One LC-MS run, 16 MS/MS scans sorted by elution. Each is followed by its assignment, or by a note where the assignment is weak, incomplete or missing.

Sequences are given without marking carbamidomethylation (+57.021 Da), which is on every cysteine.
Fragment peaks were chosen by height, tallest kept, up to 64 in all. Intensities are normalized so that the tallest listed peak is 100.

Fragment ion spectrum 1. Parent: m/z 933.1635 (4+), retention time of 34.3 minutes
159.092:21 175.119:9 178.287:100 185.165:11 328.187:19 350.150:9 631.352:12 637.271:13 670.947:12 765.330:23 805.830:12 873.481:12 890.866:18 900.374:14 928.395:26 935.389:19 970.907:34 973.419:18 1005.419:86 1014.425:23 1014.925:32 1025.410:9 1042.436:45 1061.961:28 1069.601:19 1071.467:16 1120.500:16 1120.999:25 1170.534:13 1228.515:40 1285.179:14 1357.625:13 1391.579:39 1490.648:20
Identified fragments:
  175.12 y1 +R
  637.27 y5
  765.33 y6 +Q
  928.40 y7 +Y
  1042.44 y8 +N
  1228.52 y9 +W
  1391.58 y10 +Y
  1490.65 y11 +V
  805.83 b14²⁺
  935.39 b17²⁺ +STA
  970.91 b18²⁺ +A
  1014.43 b19²⁺ +S
  1120.50 b21²⁺ +IV
  1025.41 y8-NH3
  890.87 b16-H2O²⁺
  1005.42 b19-H2O²⁺
  1061.96 b20-H2O²⁺
  350.15 int(YW)
  159.09 W immonium
  1014.93 b19²⁺ 13C
  1121.00 b21²⁺ 13C
Interpretation: M(ox)YFLTAHHCGM(ox)GTASTAASIVVYWNYQNSTCR 0.90
Organism: Achromobacter lyticus
Precursor neutral mass: 3728.625 Da

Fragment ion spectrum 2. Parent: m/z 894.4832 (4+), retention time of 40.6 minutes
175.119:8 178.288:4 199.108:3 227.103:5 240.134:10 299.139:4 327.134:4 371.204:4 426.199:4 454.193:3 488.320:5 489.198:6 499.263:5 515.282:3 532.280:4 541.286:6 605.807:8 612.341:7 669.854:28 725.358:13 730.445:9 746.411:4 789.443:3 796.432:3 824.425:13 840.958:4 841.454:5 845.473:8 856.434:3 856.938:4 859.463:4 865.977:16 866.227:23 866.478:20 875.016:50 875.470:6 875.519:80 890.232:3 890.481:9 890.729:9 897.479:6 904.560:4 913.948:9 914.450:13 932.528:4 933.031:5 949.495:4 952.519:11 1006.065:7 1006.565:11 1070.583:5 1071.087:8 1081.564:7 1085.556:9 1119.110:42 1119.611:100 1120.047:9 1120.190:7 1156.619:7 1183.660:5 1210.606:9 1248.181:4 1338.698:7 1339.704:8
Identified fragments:
  175.12 y1 +R
  488.32 y4 +LTV
  730.45 y6 +LE
  845.47 y7 +D
  1156.62 y10 +PVD
  875.02 y15²⁺
  932.53 y16²⁺ +D
  1006.07 y17²⁺ +F
  1070.58 y18²⁺ +E
  1119.11 y19²⁺ +P
  746.41 y19³⁺
  840.96 y28⁴⁺
  371.20 b3 +DVR
  499.26 b4 +Q
  725.36 b6 +PE
  824.43 b7 +V
  952.52 b8 +K
  1081.56 b9 +E
  541.29 b9²⁺
  1210.61 b10 +E
  605.81 b10²⁺
  1338.70 b11 +K
  669.85 b11²⁺
  856.43 b14²⁺ +PEF
  913.95 b15²⁺ +D
  532.28 b9-H2O²⁺
  796.43 a7
  890.23 precursor-NH3⁴⁺
  489.20 int(PEFD)
  515.28 int(KEEK)
  856.94 b14²⁺ 13C
  875.52 y15²⁺ 13C
  890.48 precursor-NH3⁴⁺ 13C
  890.73 precursor-NH3⁴⁺ 13C2
  914.45 b15²⁺ 13C
  933.03 y16²⁺ 13C
  1006.57 y17²⁺ 13C
  1071.09 y18²⁺ 13C
  1119.61 y19²⁺ 13C
  1339.70 b11 13C
Interpretation: DVRQPEVKEEKPEFDPILLRPVDDLELTVR 0.99
Organism: Escherichia coli
Precursor neutral mass: 3573.904 Da

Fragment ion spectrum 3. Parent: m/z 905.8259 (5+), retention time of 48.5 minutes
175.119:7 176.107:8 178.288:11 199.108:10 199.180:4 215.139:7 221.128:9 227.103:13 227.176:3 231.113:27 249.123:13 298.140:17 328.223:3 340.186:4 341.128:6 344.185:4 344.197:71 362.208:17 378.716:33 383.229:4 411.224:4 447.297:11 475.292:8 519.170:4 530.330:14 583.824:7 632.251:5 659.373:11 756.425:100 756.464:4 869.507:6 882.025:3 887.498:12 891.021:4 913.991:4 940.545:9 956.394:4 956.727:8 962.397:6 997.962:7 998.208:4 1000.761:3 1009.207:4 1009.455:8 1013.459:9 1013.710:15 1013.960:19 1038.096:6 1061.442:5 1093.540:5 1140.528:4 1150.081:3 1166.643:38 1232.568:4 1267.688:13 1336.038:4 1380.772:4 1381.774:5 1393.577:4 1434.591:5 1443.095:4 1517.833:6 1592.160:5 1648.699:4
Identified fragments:
  175.12 y1 +R
  530.33 y4 +LLE
  659.37 y5 +E
  756.43 y6 +P
  378.72 y6²⁺
  869.51 y7 +I
  940.55 y8 +A
  1166.64 y10 +PE
  583.82 y10²⁺
  1267.69 y11 +T
  1380.77 y12 +L
  1517.83 y13 +H
  913.99 y16²⁺ +THA
  1093.54 y19²⁺ +DED
  1150.08 y20²⁺ +I
  1140.53 y30³⁺
  249.12 b2 +FT
  362.21 b3 +L
  475.29 b4 +L
  231.11 b2-H2O
  344.20 b3-H2O
  221.13 a2
  447.30 a4
  199.11 int(PT)
  199.18 int(LL-CO)
  215.14 int(TL)
  227.10 int(PE)
  227.18 int(LL)
  298.14 int(PEA)
  328.22 int(TLL)
  340.19 int(IPE)
  411.22 int(PEAI)
  519.17 int(PTCC)
  632.25 int(PTCCL)
  1381.77 y12 13C
Interpretation: FTLLPTCCLGNCDKGPNM(ox)MIDEDTHAHLTPEAIPELLER 0.45 or FTLLPTCCLGNCDKGPNMM(ox)IDEDTHAHLTPEAIPELLER 0.40
Organism: Escherichia coli
Precursor neutral mass: 4524.093 Da

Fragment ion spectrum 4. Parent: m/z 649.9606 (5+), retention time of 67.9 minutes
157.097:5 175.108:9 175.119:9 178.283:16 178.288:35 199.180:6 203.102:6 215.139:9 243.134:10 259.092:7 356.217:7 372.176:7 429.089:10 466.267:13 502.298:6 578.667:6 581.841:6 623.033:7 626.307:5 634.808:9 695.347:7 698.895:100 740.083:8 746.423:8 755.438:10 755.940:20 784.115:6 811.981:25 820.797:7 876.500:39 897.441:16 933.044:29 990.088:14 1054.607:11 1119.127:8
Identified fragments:
  175.12 y1 +R
  502.30 y4 +LVD
  581.84 y9²⁺
  698.90 y11²⁺ +PH
  466.27 y11³⁺
  755.44 y12²⁺ +L
  811.98 y13²⁺ +L
  876.50 y14²⁺ +E
  933.04 y15²⁺ +L
  203.10 b2 +TT
  897.44 b8
  634.81 b11²⁺ +IEE
  175.11 a2
  215.14 int(TL)
  243.13 int(IE)
  259.09 int(EE)
  356.22 int(EIL)
  372.18 int(IEE)
Interpretation: TTNTHTLQIEEILELLPHRFPFLLVDR 0.90
Organism: Escherichia coli
Precursor neutral mass: 3244.767 Da

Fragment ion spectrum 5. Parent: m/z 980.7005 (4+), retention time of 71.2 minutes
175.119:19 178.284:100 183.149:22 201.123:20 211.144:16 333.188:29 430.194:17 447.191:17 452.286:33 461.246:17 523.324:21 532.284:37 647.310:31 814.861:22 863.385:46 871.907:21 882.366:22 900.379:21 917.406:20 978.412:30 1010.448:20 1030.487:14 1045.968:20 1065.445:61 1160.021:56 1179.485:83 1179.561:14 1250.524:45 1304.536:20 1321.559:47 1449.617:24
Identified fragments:
  175.12 y1 +R
  333.19 y3 +SA
  461.25 y4 +Q
  532.28 y5 +A
  647.31 y6 +D
  863.39 y8 +SE
  978.41 y9 +D
  1065.45 y10 +S
  1179.49 y11 +N
  1250.52 y12 +A
  1321.56 y13 +A
  1449.62 y14 +Q
  201.12 b2 +LS
  430.19 b4 +ND
  917.41 b8
  1030.49 b9 +L
  1304.54 y13-NH3
  900.38 b8-NH3
  183.15 int(PL-CO)
  211.14 int(PL)
  447.19 int(LGEM(ox))
  452.29 int(PLLQ)
  523.32 int(PLLQA)
Interpretation: LSNDELNMLGEM(ox)IGEQDIEPLLQAANSDSEDAQSAR 0.90
Organism: Escherichia coli
Precursor neutral mass: 3918.773 Da

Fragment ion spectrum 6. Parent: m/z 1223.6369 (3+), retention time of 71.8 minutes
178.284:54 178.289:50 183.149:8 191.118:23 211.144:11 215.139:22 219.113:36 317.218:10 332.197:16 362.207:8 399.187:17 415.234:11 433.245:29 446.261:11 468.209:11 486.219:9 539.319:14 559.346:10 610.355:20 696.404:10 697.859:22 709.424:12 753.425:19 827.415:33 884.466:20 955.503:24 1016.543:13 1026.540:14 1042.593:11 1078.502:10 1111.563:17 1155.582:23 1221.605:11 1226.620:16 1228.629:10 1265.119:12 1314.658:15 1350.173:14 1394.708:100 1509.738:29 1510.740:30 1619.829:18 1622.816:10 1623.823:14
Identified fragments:
  317.22 y3 +LGK
  446.26 y4 +E
  559.35 y5 +I
  696.40 y6 +H
  753.43 y7 +G
  884.47 y8 +M
  955.50 y9 +A
  1026.54 y10 +A
  1155.58 y11 +E
  1226.62 y12 +A
  1394.71 y14 +PA
  697.86 y14²⁺
  1509.74 y15 +D
  1622.82 y16 +L
  219.11 b2 +AF
  332.20 b3 +I
  433.25 b4 +T
  1042.59 b10
  415.23 b4-H2O
  191.12 a2
  183.15 int(PL-CO)
  211.14 int(PL)
  215.14 int(IT)
  362.21 int(FIT)
  399.19 int(PVSD)
  486.22 int(PVSDS)
  539.32 int(PLSLQ)
  610.36 int(PLSLQA)
  1510.74 y15 13C
  1623.82 y16 13C
Interpretation: AFITPLSLQAVSGYPVSDSLLDPAAEAAMGHIELGK 0.90
Organism: Escherichia coli
Precursor neutral mass: 3667.889 Da

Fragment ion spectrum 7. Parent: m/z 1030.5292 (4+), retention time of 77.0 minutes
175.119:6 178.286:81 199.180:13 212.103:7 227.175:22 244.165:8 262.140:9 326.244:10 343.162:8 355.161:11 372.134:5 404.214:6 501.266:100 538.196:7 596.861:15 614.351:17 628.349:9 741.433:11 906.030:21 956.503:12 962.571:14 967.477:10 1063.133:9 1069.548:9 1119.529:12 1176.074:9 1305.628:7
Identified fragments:
  262.14 y2 +DK
  404.21 y4 +AA
  501.27 y5 +P
  614.35 y6 +I
  956.50 y9 +DQV
  967.48 y17²⁺
  227.18 b2 +LL
  326.24 b3 +V
  628.35 b7
  741.43 b8 +I
  199.18 a2
  343.16 int(DQV)
  355.16 int(PAAD)
  538.20 int(M(ox)FDQ)
Interpretation: LLVMGGGIIGLEM(ox)GTVYHALGSQIDVVEM(ox)FDQVIPAADK 0.85 or none of these 0.15
Organism: Escherichia coli
Precursor neutral mass: 4118.088 Da

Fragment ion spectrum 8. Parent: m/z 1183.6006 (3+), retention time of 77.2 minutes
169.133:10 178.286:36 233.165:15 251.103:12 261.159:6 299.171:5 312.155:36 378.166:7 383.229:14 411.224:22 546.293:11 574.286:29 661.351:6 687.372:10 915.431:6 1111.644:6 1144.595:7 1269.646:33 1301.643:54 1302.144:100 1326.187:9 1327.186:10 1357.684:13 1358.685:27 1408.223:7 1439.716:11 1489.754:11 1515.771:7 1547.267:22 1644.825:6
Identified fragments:
  661.35 y6
  1144.60 y20²⁺
  1301.64 y23²⁺ +PGC
  1439.72 y25²⁺ +YI
  1644.83 y29²⁺
  261.16 b2 +FI
  1358.69 b12
  1269.65 y23-CH4SO²⁺
  233.17 a2
  312.16 int(PVD)
  378.17 int(DVY)
  411.22 int(PVDV)
  574.29 int(PVDVY)
  687.37 int(PVDVYI)
  1302.14 y23²⁺ 13C
Interpretation: FIPVDVYIPGCPPRPEAYMQALM(ox)LLQESIGK 0.35 or FIPVDVYIPGCPPRPEAYM(ox)QALMLLQESIGK 0.25 or none of these 0.40
Precursor neutral mass: 3547.780 Da

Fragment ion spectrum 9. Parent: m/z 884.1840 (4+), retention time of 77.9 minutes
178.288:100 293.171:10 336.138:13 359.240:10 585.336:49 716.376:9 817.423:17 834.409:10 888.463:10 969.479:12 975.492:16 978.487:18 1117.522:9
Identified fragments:
  359.24 y3 +AIR
  585.34 y5 +PE
  293.17 y5²⁺
  716.38 y6 +M
  817.42 y7 +T
  888.46 y8 +A
  975.49 y9 +S
  978.49 y18²⁺
  336.14 b3 +MGF
  969.48 y18-H2O²⁺
  1117.52 b10-H2O
Interpretation: MGFIEDVETIMAQIPEGHQTALFSATMPEAIR 0.90
Organism: Escherichia coli
Precursor neutral mass: 3532.707 Da

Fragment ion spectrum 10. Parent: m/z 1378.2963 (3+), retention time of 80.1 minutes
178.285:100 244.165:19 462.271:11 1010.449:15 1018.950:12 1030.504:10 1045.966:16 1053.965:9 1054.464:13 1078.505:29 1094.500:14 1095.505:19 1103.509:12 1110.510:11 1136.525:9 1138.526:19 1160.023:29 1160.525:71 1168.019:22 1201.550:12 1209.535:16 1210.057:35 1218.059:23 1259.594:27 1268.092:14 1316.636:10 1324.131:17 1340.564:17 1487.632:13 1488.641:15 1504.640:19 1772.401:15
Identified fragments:
  244.17 y2 +PK
  462.27 y4 +AF
  1094.50 y9
  1209.54 y10 +D
  1340.56 y11 +M
  1138.53 b10
  1010.45 b17²⁺
  1045.97 b18²⁺ +A
  1160.02 b20²⁺ +LD
  1030.50 y9-CH4SO
  1160.53 b20²⁺ 13C
Interpretation: TYLNGDHVTHPDFMLYDALDVVLYMDPM(ox)CLDAFPK 0.75 or TYLNGDHVTHPDFM(ox)LYDALDVVLYMDPMCLDAFPK 0.10 or none of these 0.15
Organism: Schistosoma japonicum
Precursor neutral mass: 4131.867 Da

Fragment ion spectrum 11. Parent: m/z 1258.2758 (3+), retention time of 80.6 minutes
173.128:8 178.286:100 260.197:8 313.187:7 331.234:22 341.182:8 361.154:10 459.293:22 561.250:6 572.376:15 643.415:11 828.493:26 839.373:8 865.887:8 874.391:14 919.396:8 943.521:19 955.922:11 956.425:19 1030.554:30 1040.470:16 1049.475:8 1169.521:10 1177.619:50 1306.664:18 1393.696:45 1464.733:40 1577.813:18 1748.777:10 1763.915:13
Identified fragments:
  260.20 y2 +LK
  331.23 y3 +A
  459.29 y4 +Q
  572.38 y5 +L
  643.42 y6 +A
  828.49 y8 +GQ
  943.52 y9 +D
  1030.55 y10 +S
  1177.62 y11 +F
  1306.66 y12 +E
  1393.70 y13 +S
  1464.73 y14 +A
  1577.81 y15 +L
  1763.92 y17 +SV
  361.15 b3 +SLC
  874.39 b17²⁺
  955.92 b18²⁺ +Y
  561.25 b5-H2O
  173.13 a2
  313.19 int(QAL)
  956.43 b18²⁺ 13C
Interpretation: SLCAFGGLDAVTHAM(ox)EAYVSVLASEFSDGQALQALK 0.90
Organism: Escherichia coli
Precursor neutral mass: 3771.806 Da

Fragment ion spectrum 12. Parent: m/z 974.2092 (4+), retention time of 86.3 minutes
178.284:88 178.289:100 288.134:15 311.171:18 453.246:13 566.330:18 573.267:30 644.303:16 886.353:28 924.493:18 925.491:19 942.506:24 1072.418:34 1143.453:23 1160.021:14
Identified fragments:
  886.35 y8
  1072.42 y10 +GE
  1143.45 y11 +A
  942.51 b9
  288.13 b3-H2O
  924.49 b9-H2O
  925.49 b9-NH3
  311.17 int(PVN)
  453.25 int(PQLN)
  566.33 int(PQLNL)
  573.27 int(PVNFD)
  644.30 int(PVNFDA)
Interpretation: GTFPQLNLAPVNFDALFMNYLQQQAGEGTEEHQDA 0.60 or none of these 0.40
Precursor neutral mass: 3892.808 Da

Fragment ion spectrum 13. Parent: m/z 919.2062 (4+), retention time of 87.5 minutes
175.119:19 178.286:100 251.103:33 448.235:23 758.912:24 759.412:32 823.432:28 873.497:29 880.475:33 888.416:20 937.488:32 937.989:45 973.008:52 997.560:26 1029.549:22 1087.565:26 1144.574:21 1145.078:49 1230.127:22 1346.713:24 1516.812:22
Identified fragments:
  175.12 y1 +R
  448.24 y4 +MAA
  873.50 y9
  1346.71 y13
  1516.81 y15 +GL
  758.91 y15²⁺
  823.43 y16²⁺ +E
  937.49 y18²⁺ +DI
  973.01 y19²⁺ +A
  1029.55 y20²⁺ +L
  1144.57 y22²⁺ +DD
  888.42 b8
  759.41 y15²⁺ 13C
  937.99 y18²⁺ 13C
  1145.08 y22²⁺ 13C
Interpretation: GVCTLEDLAEQGIDDLADIEGLTDEKAGALIMAAR 0.90
Organism: Escherichia coli
Precursor neutral mass: 3672.796 Da

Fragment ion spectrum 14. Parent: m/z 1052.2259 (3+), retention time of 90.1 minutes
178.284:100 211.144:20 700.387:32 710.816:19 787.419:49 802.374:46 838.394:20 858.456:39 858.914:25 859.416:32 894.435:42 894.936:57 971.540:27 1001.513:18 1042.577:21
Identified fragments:
  700.39 y6
  787.42 y7 +S
  858.46 y8 +A
  971.54 y9 +L
  1042.58 y10 +A
  802.37 b15²⁺
  858.91 b16²⁺ +I
  894.44 b17²⁺ +A
  211.14 int(LP)
  859.42 b16²⁺ 13C
  894.94 b17²⁺ 13C
Interpretation: ALPILLDCDPGHDDAIAIVLALASPELDVK 0.90
Organism: Escherichia coli
Precursor neutral mass: 3153.656 Da

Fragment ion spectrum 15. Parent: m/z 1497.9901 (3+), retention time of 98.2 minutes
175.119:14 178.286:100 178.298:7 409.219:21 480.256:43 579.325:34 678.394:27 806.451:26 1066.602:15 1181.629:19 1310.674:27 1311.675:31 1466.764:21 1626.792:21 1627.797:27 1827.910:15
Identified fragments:
  175.12 y1 +R
  409.22 y3 +AY
  480.26 y4 +A
  579.33 y5 +V
  678.39 y6 +V
  806.45 y7 +Q
  1066.60 y9 +FL
  1181.63 y10 +D
  1310.67 y11 +E
  1466.76 y13 +GV
  1626.79 y14 +C
  1311.68 y11 13C
  1627.80 y14 13C
Interpretation: ANQLEFAGDEMEEGMNYYDEESLSLCGVEDFLQVVAAYR 0.90
Organism: Escherichia coli
Precursor neutral mass: 4490.948 Da

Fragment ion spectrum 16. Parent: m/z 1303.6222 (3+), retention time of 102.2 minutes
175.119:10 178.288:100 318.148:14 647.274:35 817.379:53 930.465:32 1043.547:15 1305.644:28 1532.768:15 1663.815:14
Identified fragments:
  175.12 y1 +R
  647.27 y5
  817.38 y7 +GI
  930.47 y8 +I
  1043.55 y9 +I
  1305.64 y11 +FD
  1532.77 y13 +NL
  1663.82 y14 +M
Interpretation: AQALAESIEEQDDDTNLIAFAMNLFDIIGINQDDR 0.60 or none of these 0.40
Precursor neutral mass: 3907.845 Da

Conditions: The biological source of the sample is Escherichia coli. The study develops and validates false-discovery-rate estimation for protein-protein interactions identified by crosslinking mass spectrometry in E. coli. In this dataset, complexes affinity-purified from E. coli K12 strains with endogenously SPA-tagged RpoB, NusG or YacL were crosslinked with the photoactivatable crosslinker sulfo-SDA. Crosslinked peptides were separated by size exclusion and acquired per fraction in duplicate injections to map the binding site of YacL on RNA polymerase. The sample: run type: fraction series; strain: K12; material: affinity pull-down eluate from cell lysate; genotype: SPA-tagged yacL; treatment: anti-FLAG pull-down, bait YacL; extract: sulfo-SDA crosslinked tryptic peptides, peptide size exclusion fraction; fraction: SEC fraction 05. Protein digestion was performed with trypsin. The instrument in this experiment was Orbitrap Fusion Lumos.